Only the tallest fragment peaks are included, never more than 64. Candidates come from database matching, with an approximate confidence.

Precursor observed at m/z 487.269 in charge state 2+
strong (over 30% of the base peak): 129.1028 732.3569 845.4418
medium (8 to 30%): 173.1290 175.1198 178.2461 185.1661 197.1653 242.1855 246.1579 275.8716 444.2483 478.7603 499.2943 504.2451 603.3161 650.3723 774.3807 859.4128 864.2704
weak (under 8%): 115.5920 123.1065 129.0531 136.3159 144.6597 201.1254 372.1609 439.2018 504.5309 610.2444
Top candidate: KLEVEEAR - confident, 99%
Explained intensity: 55%
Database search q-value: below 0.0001
Protein: Myosin-2 (myo-2, P12845)
Residues: 941-948
Taxon: Caenorhabditis elegans
Precursor neutral mass: 972.523 Da
Residues whose order the peaks leave open: none
Fragment ions:
- 175.1198: y1 +R
- 246.1579: y2 +A
- 504.2451: y4 +EE
- 603.3161: y5 +V
- 732.3569: y6 +E
- 845.4418: y7 +L
- 242.1855: b2 +KL
- 478.7603: p-NH3++

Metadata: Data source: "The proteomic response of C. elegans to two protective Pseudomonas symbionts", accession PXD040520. The sample under study is from Caenorhabditis elegans. Sample conditions: material: whole body; genotype: wild type; treatment: Pseudomonas lurida MYb11; time: 12 h post L4 (young adult); medium: peptone-free medium plates. Proteins were digested with trypsin. MS/MS on Orbitrap Fusion Lumos, fragmentation by HCD.